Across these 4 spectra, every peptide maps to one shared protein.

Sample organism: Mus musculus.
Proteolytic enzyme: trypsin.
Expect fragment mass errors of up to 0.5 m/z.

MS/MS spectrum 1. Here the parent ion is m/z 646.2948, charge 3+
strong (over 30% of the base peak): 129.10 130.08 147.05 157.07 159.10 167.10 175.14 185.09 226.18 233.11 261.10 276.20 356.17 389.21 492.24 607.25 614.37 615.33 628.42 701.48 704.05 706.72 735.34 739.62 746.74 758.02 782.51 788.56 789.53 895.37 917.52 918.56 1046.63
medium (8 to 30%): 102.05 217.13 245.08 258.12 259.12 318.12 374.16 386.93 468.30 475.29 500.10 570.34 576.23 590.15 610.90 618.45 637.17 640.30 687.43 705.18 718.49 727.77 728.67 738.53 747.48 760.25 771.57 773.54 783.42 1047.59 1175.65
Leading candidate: EMLASDDEEESSPKIEK
Estimated probability: 0.99
Fragment assignments: 233.11 a2 | 129.10 y1-H2O | 614.37 y5 | 917.52 y8 | 788.56 y7 | 782.51 y14^2 | 276.20 y2 | 356.17 b3-H2O | 1046.63 y9 | 746.74 y13^2 | 261.10 b2 | 147.05 y1 | 389.21 y3 | 701.48 y6 | 789.53 y7+i | 918.56 y8+i | 1047.59 y9+i | 374.16 b3 | 102.05 a1 | 259.12 y2-NH3 or y4^2 | 1175.65 y10 | 258.12 y2-H2O | 640.30 precursor-H2O^3 | 773.54 y14-H2O^2

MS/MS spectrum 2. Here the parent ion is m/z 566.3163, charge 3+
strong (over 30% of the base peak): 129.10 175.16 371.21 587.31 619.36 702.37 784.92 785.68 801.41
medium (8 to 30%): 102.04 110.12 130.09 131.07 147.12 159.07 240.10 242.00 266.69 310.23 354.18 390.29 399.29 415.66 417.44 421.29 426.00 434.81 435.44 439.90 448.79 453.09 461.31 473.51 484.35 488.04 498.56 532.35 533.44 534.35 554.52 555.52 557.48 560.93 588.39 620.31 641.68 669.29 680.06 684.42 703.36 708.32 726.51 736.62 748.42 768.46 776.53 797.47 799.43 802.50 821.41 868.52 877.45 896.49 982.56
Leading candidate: KPLRNTSVVDSEPVR
Estimated probability: 0.99
Fragment assignments: 784.92 y14^2 | 587.31 y5 | 702.37 y6 | 801.41 y7 | 371.21 y3 | 175.16 y1 | 703.36 y6+i | 399.29 b7^2 | 448.79 b8^2 | 736.62 y13^2 | 588.39 y5+i | 802.50 y7+i | 354.18 y3-NH3 | 896.49 b8 | 439.90 b8-H2O^2 | 680.06 y12^2 | 797.47 b7 | 498.56 b9^2

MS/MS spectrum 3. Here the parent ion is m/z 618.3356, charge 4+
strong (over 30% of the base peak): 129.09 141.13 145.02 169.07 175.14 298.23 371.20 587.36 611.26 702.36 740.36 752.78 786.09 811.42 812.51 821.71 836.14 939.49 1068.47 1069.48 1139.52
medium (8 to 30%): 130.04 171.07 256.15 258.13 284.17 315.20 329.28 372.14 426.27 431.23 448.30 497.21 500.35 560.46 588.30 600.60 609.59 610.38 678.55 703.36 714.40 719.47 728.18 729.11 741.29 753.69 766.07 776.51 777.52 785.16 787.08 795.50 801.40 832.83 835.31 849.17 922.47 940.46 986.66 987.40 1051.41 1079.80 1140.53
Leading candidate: SGAPWFKKPLRNTSVVDSEPVR
Estimated probability: 0.99
Fragment assignments: 371.20 y3 | 786.09 b14^2 | 702.36 y6 | 587.36 y5 | 752.78 y19^3 | 175.14 y1 | 145.02 b2 | 785.16 y14^2 | 986.66 y17^2 | 849.17 y15^2 | 703.36 y6+i | 588.30 y5+i | 987.40 y9 | 801.40 y7 | 500.35 y4 or b9^2 | 1079.80 y18^2 | 256.15 y2-H2O

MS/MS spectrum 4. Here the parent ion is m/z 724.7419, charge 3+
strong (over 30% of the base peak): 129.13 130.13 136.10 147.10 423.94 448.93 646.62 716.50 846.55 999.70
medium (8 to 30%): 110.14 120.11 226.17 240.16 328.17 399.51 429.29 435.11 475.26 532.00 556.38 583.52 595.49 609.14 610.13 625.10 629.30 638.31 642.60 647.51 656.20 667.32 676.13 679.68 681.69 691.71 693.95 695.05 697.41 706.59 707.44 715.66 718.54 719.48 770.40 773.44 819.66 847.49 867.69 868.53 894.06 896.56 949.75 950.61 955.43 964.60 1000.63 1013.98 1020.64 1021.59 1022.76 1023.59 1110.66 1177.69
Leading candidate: KPLRNTSVVDSEPVRFTVK
Estimated probability: 0.99
Fragment assignments: 129.13 y1-H2O | 846.55 y7 | 423.94 y7^2 | 147.10 y1 | 448.93 b8^2 | 847.49 y7+i | 1110.66 b10 | 1022.76 y18^2 | 532.00 y9^2 | 399.51 b7^2 | 226.17 b2 | 896.56 b8 | 120.11 imm. F | 1177.69 y10

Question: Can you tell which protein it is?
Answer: Nexilin (Nexn, Q7TPW1).

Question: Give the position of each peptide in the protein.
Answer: EMLASDDEEESSPKIEK (12-28), SGAPWFKKPLRNTSVVDSEPVR (510-531), KPLRNTSVVDSEPVR (517-531), KPLRNTSVVDSEPVRFTVK (517-535).

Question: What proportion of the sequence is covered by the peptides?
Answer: The sequence coverage is 43 of 607 residues, equal to 7%.